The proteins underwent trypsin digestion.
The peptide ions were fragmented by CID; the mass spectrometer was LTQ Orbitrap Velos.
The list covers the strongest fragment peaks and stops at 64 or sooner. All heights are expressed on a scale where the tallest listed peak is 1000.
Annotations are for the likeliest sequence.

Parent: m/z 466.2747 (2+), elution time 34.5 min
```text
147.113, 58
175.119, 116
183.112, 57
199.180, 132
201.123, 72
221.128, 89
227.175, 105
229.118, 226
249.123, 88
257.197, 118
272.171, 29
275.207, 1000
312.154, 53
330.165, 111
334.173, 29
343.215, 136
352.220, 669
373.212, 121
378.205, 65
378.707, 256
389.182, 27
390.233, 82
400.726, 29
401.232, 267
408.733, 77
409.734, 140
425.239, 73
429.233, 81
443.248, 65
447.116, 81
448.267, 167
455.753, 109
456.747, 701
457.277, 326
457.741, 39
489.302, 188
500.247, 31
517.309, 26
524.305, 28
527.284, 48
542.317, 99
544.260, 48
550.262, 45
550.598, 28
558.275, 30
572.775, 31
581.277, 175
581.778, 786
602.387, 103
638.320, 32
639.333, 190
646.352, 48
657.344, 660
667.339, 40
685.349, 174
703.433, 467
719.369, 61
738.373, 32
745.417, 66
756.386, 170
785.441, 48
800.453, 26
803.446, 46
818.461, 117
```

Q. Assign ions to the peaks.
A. 147.11 y(1) +K, 275.21 y(2) +K, 390.23 y(3) +D, 489.30 y(4) +V, 602.39 y(5) +L, 703.43 y(6) +T, 352.22 y(6)++, 818.46 y(7) +D, 409.73 y(7)++, 229.12 b(2) +ID, 330.17 b(3) +T, 443.25 b(4) +L, 542.32 b(5) +V, 657.34 b(6) +D, 785.44 b(7) +K, 257.20 y(2)-H2O, 343.22 y(6)-H2O++, 800.45 y(7)-H2O, 400.73 y(7)-H2O++, 312.15 b(3)-H2O, 425.24 b(4)-H2O, 524.31 b(5)-H2O, 639.33 b(6)-H2O, 201.12 a(2), 429.23 DTLV internal

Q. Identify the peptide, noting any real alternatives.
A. IDTLVDKK
Chance of being right: 0.99